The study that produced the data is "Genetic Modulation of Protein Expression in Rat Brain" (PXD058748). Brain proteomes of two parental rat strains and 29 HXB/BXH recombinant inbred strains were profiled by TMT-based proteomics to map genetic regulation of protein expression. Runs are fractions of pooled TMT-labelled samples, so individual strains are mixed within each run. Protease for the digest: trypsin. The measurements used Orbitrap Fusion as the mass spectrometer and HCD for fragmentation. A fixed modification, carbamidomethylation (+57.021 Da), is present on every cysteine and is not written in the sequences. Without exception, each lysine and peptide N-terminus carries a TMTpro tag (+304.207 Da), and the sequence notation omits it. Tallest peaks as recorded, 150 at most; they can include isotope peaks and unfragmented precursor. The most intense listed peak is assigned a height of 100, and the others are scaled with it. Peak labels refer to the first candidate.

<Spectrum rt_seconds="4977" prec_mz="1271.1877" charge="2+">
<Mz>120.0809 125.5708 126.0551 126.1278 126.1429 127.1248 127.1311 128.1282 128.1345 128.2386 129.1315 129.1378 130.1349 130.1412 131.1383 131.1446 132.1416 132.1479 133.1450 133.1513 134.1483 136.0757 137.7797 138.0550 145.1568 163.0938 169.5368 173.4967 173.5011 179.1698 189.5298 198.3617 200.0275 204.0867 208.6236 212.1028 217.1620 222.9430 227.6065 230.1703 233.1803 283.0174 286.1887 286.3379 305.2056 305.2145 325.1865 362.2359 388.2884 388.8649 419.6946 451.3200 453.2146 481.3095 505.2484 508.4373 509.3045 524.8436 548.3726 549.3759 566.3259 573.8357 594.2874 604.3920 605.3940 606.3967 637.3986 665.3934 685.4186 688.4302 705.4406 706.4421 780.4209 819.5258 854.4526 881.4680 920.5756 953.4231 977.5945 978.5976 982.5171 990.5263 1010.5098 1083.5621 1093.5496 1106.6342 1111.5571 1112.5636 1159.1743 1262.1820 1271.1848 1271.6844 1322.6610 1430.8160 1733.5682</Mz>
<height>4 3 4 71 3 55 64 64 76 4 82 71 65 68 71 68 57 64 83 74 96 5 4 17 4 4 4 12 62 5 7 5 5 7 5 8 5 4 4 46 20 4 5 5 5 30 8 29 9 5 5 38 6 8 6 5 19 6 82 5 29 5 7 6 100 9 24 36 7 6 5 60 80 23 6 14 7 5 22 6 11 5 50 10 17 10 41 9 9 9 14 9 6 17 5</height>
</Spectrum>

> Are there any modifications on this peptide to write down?
No, none to report.

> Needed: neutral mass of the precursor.
That works out to 2540.361 Da: (m/z − 1.00728) × 2.

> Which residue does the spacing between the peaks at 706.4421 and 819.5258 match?
The separation is 113.0837, consistent with leucine or isoleucine (L/I) at residue mass 113.0841.

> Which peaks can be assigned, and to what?
451.3200 y1 +K, 548.3726 y2 +P, 605.3940 y3 +G, 706.4421 y4 +T, 819.5258 y5 +L, 920.5756 y6 +T, 977.5945 y7 +G, 1106.6342 y8 +E, 1430.8160 y11 +PNL, 362.2359 b1 +G, 509.3045 b2 +F, 566.3259 b3 +G, 665.3934 b4 +V, 780.4209 b5 +D, 881.4680 b6 +T, 1010.5098 b7 +E, 1111.5571 b8 +T, 1322.6610 b10 +PN, 688.4302 y4-H2O, 1093.5496 b8-H2O, 481.3095 a2, 637.3986 a4, 982.5171 a7, 1083.5621 a8, 1262.1820 precursor-H2O++, 1271.1848 precursor++, 212.1028 int. PN, 325.1865 int. PNL, 120.0809 immonium F, 305.2145 cleaved tag, 126.1278 reporter ion, 127.1248 reporter ion, 127.1311 reporter ion, 128.1282 reporter ion, 128.1345 reporter ion, 129.1315 reporter ion, 129.1378 reporter ion, 130.1349 reporter ion, 130.1412 reporter ion, 131.1383 reporter ion, 131.1446 reporter ion, 132.1416 reporter ion, 132.1479 reporter ion, 133.1450 reporter ion, 133.1513 reporter ion, 134.1483 reporter ion, 549.3759 y2 13C, 606.3967 y3 13C, 978.5976 y7 13C, 1112.5636 b8 13C, 1271.6844 precursor++ 13C

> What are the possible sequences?
GFGVDTETPNLEGTLTGPK
Posterior probability: 0.99
Alternatives: -

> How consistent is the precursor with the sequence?
A theoretical m/z of 1271.1882 puts the error at -0.4 ppm.

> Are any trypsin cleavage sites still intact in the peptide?
No, none.

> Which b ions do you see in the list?
b1, b2, b3, b4, b5, b6, b7, b8 and b10.